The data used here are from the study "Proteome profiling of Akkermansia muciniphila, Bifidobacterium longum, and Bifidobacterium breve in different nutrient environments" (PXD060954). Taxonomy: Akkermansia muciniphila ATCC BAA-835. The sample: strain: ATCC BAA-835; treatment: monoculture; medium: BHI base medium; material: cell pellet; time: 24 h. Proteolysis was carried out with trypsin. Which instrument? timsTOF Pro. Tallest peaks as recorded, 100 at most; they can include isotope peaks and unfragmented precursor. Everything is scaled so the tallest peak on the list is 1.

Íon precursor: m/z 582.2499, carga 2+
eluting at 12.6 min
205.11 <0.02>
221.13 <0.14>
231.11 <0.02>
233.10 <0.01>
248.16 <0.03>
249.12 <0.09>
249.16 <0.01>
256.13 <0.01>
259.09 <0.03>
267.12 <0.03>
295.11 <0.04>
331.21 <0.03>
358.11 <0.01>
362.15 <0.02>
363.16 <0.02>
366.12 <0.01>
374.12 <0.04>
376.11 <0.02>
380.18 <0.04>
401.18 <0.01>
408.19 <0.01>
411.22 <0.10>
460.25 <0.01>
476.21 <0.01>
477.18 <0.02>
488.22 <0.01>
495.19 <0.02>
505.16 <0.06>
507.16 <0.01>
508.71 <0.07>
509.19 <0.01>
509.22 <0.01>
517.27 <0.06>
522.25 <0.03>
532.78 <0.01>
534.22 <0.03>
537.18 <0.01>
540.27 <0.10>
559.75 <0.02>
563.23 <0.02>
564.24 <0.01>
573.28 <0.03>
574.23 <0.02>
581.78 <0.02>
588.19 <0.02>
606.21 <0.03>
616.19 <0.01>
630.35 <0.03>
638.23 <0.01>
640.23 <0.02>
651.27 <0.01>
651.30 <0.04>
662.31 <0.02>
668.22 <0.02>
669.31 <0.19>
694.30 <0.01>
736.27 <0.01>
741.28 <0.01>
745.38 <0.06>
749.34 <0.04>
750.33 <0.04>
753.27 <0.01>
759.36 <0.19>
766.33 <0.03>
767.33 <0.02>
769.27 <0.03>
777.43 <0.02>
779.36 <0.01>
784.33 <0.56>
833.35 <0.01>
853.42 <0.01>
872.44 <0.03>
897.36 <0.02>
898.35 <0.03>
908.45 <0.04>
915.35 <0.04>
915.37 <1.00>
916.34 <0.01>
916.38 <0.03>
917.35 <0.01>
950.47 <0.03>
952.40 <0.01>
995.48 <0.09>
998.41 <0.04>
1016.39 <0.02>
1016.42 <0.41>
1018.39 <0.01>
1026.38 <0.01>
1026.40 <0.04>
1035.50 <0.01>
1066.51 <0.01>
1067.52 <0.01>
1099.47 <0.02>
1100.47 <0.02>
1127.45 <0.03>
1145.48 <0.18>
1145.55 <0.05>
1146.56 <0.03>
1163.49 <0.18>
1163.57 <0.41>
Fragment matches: y2 (248.16), y3 (411.22), y4 (540.27), y5 (669.31), y6 (784.33), y7 (915.37), y8 (1016.42), y8^2 (508.71), b2 (249.12), b4 (495.19), b6 (753.27), y4-18 (522.25), y5-18 (651.30), y6-18 (766.33), y7-18 (897.36), y7-17 (898.35), y8-18 (998.41), b2-18 (231.11), b3-18 (362.15), b4-18 (477.18), a2 (221.13), p (1163.49), internal EE (259.09), internal MDE (376.11), internal MDEE (505.16), internal DEEY (537.18), y8^2+i (509.22), y6-18+i (767.33), y7+i (916.38)
Peptide: FTMDEEYTK (99%)
Modifications: none; Molecular formula: C51H74N10O19S; Matched intensity: 59%; Bonds covered: 7 of 8; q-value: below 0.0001; Protein match: Valine--tRNA ligase (valS, B2UMS7); Protein's organism: Akkermansia muciniphila; Precursor neutral mass: 1162.485 Da; Stretches of unproven order: T8-K9